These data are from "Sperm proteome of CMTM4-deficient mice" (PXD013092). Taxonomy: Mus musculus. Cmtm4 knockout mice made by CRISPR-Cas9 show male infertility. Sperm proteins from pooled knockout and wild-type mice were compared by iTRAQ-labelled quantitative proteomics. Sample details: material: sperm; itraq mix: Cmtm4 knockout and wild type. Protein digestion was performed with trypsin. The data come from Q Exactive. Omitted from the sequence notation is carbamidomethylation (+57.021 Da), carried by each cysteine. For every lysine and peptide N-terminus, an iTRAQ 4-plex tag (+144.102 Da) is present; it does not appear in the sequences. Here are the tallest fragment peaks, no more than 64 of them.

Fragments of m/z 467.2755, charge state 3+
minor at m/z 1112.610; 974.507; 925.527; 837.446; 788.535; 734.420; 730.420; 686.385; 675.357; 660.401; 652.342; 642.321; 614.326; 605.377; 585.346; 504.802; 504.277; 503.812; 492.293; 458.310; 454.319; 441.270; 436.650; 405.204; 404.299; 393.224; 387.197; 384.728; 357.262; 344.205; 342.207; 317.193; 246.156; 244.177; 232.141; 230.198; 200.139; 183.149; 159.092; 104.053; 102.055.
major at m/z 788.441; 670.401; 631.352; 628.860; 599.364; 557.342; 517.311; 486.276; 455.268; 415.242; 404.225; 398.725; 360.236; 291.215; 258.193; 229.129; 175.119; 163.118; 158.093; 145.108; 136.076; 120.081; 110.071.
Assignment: AQAALAVNISAAR (99%)
Chemical formula: C57[13C]3H106N19[15N]O18
Calculated mass: 1398.8065 Da
Precursor error: -1.3 ppm
Explained intensity: 45%
Cleavages seen: 11 of 12
Taxon: Mus musculus
Precursor neutral mass: 1398.805 Da
Order not fixed by the main ion series: A1-Q2
Fragment assignments:
mz,ion
145.108,whole tag
158.093,y1-17
175.119,y1
229.129,y2-17
246.156,y2
317.193,y3
344.205,b2
387.197,y4-17
404.225,y4
415.242,b3
486.276,b4
517.311,y5
599.364,b5
614.326,y6-17
631.352,y6
670.401,b6
730.420,y7